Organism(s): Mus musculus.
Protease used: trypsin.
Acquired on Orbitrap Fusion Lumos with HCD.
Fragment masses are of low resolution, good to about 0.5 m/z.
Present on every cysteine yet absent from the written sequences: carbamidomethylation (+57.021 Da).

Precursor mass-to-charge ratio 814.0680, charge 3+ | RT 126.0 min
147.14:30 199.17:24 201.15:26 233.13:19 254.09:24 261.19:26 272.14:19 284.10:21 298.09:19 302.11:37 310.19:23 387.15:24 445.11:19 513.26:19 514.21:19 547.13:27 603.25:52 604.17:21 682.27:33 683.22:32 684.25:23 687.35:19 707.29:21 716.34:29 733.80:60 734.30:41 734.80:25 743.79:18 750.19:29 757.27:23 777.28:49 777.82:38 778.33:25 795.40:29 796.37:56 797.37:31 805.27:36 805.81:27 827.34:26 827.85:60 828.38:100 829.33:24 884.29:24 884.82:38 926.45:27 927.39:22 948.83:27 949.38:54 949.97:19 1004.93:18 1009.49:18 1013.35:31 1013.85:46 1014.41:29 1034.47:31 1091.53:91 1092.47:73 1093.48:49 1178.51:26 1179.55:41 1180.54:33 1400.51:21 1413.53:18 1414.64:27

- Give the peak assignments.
  603.25	y5+
716.34	y6+
733.80	y12++
777.28	y13++
828.38	y14++
884.82	y15++
949.38	y16++
1013.85	y17++
302.11	b3+
805.27	b14++
284.10	b3-H2O+
796.37	b14-H2O++
387.15	a4+
604.17	y5+ isotope

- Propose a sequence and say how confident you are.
  VSDIEELTSPQCLHDLPPFSR
Posterior probability: 0.99

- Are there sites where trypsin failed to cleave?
  Missed cleavages: none.

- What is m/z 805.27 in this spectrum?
  At m/z 805.27 the ion is b14++, which denotes the first 14 residues (VSDIEELTSPQCLH), charge 2+.

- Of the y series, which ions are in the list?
  y5, y6, y12, y13, y14, y15, y16 and y17.